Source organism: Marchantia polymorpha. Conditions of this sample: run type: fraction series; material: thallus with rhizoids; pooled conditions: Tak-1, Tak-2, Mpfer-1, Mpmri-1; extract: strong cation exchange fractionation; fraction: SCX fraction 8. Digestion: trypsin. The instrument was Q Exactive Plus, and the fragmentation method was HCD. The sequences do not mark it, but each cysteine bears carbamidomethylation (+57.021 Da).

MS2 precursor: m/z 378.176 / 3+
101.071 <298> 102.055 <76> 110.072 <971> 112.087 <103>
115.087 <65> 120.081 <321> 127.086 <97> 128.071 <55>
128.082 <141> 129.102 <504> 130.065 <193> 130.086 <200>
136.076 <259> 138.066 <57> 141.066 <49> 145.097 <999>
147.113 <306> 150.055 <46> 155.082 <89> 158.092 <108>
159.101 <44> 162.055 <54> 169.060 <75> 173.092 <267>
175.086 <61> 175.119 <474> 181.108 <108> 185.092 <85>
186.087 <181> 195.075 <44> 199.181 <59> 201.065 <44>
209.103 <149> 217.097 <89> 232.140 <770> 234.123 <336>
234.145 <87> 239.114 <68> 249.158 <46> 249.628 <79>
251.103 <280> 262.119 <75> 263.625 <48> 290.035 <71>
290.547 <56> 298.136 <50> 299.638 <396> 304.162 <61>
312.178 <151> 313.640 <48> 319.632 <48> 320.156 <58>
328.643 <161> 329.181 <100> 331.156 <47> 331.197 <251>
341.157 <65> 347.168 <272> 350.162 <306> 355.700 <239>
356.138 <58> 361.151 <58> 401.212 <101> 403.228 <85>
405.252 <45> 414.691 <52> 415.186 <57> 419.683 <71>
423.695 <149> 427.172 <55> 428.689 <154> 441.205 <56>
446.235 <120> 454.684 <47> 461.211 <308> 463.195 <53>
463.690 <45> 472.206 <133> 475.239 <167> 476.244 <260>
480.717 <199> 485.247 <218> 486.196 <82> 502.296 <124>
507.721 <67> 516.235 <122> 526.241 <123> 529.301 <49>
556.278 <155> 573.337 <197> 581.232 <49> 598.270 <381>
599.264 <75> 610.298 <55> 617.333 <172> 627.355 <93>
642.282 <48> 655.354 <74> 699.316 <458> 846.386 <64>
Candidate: TANFTHNDGR
Match confidence: 99%
Alternative assignments: -
Modified residues: none
Monoisotopic mass: 1131.5057 Da
Matched intensity: 50%
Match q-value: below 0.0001
Protein match: UEV domain-containing protein (AXG93_4697s1290, A0A176VQB4)
Measured neutral mass: 1131.506 Da
Stretches of unproven order: none
Fragment ions: immonium H 110.072; immonium R-NH3 112.087; immonium F 120.081; a2 145.097; b2-H2O 155.082; y1-NH3 158.092; b2 173.092; y1 175.119; internal-AN 186.087; y2 232.140; internal-NF-CO 234.123; internal-TH 239.114; internal-NF 262.119; y5 2+ 299.638; y6-H2O 2+ 341.157; y3 347.168; y6 2+ 350.162; y7-H2O 2+ 414.691; y7-NH3 2+ 415.186; y7 2+ 423.695; y4 461.211; y8-NH3 2+ 472.206; y8 2+ 480.717; y9-NH3 2+ 507.721; y9 2+ 516.235; y5 598.270; y6 699.316; y7 846.386